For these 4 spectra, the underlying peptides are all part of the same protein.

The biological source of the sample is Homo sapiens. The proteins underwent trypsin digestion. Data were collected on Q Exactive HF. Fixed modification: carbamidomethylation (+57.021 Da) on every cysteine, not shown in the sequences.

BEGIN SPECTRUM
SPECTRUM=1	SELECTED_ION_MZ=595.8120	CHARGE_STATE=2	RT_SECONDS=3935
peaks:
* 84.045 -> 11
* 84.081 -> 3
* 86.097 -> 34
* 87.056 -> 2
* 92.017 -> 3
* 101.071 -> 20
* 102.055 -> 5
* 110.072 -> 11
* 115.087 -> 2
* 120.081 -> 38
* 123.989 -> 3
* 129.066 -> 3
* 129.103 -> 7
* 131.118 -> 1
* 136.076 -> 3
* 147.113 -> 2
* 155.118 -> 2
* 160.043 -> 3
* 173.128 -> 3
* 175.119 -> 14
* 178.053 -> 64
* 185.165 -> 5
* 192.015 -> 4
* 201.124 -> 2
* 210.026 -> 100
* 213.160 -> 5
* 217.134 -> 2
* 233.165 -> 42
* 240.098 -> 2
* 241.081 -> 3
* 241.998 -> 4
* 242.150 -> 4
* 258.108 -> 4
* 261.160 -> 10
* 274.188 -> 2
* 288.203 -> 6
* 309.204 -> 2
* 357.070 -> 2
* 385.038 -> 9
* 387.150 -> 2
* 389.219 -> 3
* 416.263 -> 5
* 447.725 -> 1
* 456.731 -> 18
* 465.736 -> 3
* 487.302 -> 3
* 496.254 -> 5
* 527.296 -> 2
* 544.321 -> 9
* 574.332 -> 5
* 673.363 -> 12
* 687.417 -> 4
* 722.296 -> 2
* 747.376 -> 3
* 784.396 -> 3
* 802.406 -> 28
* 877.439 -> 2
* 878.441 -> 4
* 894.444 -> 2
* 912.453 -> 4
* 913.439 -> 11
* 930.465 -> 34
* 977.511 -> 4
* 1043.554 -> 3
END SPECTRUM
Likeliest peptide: FLQEEQQLR, confident, 99%
Fragment annotation:
  175.119 y1
  288.203 y2
  416.263 y3
  544.321 y4
  673.363 y5
  802.406 y6
  930.465 y7
  465.736 y7++
  1043.554 y8
  261.160 b2
  389.219 b3
  527.296 y4-NH3
  784.396 y6-H2O
  912.453 y7-H2O
  913.439 y7-NH3
  456.731 y7-H2O++
  233.165 a2
  240.098 internal-QE-H2O
  242.150 internal-LQ
  258.108 internal-QE
  387.150 internal-QEE
  84.045 imm E-H2O
  86.097 imm L/I
  101.071 imm Q
  102.055 imm E
  120.081 imm F

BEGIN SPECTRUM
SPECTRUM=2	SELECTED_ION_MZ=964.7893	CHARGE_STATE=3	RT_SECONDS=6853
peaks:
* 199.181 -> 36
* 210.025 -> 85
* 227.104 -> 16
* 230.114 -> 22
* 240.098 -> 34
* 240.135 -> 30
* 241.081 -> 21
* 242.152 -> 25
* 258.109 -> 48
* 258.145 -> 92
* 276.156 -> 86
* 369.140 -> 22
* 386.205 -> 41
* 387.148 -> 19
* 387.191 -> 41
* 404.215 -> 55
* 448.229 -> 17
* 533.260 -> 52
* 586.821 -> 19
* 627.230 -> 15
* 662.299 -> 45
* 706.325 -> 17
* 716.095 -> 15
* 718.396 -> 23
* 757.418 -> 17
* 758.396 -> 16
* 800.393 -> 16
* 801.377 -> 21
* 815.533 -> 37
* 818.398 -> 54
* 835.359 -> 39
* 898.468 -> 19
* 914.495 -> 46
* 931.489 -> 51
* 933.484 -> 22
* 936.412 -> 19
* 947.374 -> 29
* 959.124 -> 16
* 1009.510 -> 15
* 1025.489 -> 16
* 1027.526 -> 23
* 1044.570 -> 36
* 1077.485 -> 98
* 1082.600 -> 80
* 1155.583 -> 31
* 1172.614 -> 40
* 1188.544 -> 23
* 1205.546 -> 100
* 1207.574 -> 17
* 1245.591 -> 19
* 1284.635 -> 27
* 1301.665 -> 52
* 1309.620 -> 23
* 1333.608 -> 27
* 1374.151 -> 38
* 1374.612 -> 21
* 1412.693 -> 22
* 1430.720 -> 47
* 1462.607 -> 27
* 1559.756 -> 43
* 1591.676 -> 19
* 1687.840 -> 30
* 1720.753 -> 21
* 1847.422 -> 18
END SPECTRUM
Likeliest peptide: QYREEEELQQEEEQLLREEQEK, confident, 99%
Fragment annotation:
  276.156 y2
  404.215 y3
  533.260 y4
  662.299 y5
  818.398 y6
  931.489 y7
  1044.570 y8
  1172.614 y9
  586.821 y9++
  1301.665 y10
  1430.720 y11
  1559.756 y12
  1687.840 y13
  448.229 b3
  706.325 b5
  835.359 b6
  1077.485 b8
  1205.546 b9
  1333.608 b10
  1591.676 b12
  1720.753 b13
  258.145 y2-H2O
  386.205 y3-H2O
  387.191 y3-NH3
  800.393 y6-H2O
  801.377 y6-NH3
  1027.526 y8-NH3
  1155.583 y9-NH3
  1284.635 y10-NH3
  1412.693 y11-H2O
  1374.151 y21-NH3++
  947.374 b7-NH3
  959.124 precursor-NH3+++
  230.114 internal-QE-CO
  240.098 internal-QE-H2O
  242.152 internal-LQ
  258.109 internal-QE

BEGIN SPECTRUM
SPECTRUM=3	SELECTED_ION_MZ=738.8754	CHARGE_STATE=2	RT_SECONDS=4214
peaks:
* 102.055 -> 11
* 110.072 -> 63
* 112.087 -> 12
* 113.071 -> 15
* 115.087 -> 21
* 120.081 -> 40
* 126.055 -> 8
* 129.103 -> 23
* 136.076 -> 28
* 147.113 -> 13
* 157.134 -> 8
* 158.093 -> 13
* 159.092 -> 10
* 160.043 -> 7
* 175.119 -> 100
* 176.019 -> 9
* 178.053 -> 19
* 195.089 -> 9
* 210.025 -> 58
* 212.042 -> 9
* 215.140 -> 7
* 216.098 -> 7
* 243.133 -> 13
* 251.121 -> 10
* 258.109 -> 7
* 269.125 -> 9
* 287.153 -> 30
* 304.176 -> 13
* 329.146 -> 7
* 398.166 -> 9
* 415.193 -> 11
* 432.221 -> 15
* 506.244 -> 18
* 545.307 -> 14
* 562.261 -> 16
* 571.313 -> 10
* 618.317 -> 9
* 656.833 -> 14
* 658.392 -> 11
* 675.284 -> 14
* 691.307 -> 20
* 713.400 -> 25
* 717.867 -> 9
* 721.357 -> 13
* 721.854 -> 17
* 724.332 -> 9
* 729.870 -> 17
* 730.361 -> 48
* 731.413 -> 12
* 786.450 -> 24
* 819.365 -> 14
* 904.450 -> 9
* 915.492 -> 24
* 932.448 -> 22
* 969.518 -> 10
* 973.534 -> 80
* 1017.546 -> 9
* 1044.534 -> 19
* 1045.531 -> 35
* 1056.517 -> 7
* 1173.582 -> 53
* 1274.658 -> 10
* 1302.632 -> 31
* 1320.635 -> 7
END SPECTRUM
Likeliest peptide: FREEEQLLQER, confident, 99%
Fragment annotation:
  175.119 y1
  432.221 y3
  545.307 y4
  658.392 y5
  786.450 y6
  915.492 y7
  1044.534 y8
  304.176 b2
  562.261 b4
  691.307 b5
  819.365 b6
  932.448 b7
  1045.531 b8
  1173.582 b9
  1302.632 b10
  158.093 y1-NH3
  415.193 y3-NH3
  656.833 y10-NH3++
  287.153 b2-NH3
  904.450 a7
  729.870 precursor-H2O++
  730.361 precursor-NH3++
  258.109 internal-EQ
  102.055 imm E
  112.087 imm R-NH3
  120.081 imm F

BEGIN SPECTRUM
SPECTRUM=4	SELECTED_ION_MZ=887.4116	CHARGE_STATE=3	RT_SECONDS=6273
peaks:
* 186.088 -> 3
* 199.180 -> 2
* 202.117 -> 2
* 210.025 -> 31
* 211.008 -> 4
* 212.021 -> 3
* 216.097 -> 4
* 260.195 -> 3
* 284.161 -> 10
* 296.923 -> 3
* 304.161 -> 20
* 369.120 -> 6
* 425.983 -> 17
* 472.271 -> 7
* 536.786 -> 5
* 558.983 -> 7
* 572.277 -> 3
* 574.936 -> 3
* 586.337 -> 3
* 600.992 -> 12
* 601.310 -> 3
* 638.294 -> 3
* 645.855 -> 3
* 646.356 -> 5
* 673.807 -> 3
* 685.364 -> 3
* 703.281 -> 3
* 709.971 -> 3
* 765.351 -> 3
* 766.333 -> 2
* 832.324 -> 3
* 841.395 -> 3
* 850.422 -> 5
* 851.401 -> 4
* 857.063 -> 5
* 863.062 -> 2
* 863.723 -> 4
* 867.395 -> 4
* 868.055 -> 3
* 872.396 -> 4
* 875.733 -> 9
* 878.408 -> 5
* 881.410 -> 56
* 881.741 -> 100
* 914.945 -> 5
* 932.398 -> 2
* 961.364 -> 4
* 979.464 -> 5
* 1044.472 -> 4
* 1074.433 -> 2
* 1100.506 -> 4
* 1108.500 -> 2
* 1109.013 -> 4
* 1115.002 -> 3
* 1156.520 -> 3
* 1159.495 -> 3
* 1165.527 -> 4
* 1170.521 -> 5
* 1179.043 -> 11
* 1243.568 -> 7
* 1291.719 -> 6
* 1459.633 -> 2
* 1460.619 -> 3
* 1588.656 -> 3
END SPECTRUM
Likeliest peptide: QCREEEELQQEEEQLLREER, confident, 99%
Fragment annotation:
  304.161 y2
  472.271 y7++
  536.786 y8++
  601.310 y9++
  850.422 y13++
  914.945 y14++
  979.464 y15++
  1108.500 y17++
  703.281 b5
  832.324 b6
  961.364 b7
  1074.433 b8
  1459.633 b11
  1588.656 b12
  1179.043 b18++
  1243.568 b19++
  572.277 y4-NH3
  685.364 y5-NH3
  1170.521 b18-NH3++
  881.410 precursor-H2O+++
  881.741 precursor-NH3+++

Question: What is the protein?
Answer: Trichohyalin (TCHH, Q07283).